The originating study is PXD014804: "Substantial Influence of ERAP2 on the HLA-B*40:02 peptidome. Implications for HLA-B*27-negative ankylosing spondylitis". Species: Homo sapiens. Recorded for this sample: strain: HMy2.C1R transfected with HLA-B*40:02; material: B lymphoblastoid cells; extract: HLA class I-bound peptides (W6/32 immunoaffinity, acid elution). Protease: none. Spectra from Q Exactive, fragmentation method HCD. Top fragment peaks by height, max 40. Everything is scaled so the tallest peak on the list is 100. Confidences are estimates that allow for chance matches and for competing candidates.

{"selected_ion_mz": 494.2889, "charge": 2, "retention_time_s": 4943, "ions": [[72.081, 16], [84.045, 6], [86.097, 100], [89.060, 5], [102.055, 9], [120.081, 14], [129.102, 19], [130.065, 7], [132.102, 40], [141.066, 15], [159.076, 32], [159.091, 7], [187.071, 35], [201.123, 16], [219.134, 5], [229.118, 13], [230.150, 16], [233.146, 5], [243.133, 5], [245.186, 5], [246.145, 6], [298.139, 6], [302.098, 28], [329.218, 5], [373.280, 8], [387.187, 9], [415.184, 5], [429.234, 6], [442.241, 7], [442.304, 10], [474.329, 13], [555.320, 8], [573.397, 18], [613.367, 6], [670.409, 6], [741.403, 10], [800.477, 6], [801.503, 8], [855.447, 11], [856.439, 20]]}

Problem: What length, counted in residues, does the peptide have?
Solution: 9 residues long.

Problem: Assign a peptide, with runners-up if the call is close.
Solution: GEDIVTKLL
Reliability: 0.99
Alternative assignments: none

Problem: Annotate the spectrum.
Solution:
72.081 immonium V
84.045 immonium E-H2O
86.097 immonium L/I
102.055 immonium E
132.102 y1+
159.076 a2+
187.071 b2+
201.123 internal VT
229.118 internal DI
230.150 internal TK
245.186 y2+
302.098 b3+
329.218 internal VTK
373.280 y3+
387.187 a4+
415.184 b4+
429.234 internal DIVT
442.304 internal IVTK
474.329 y4+
573.397 y5+
801.503 y7+

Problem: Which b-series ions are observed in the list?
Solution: b2, b3 and b4.

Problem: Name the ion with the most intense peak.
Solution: m/z 86.097 is labelled immonium L/I, which refers to the immonium ion of leucine or isoleucine.

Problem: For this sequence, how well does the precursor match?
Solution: From the calculated m/z, 494.2897, an error of -1.6 ppm follows.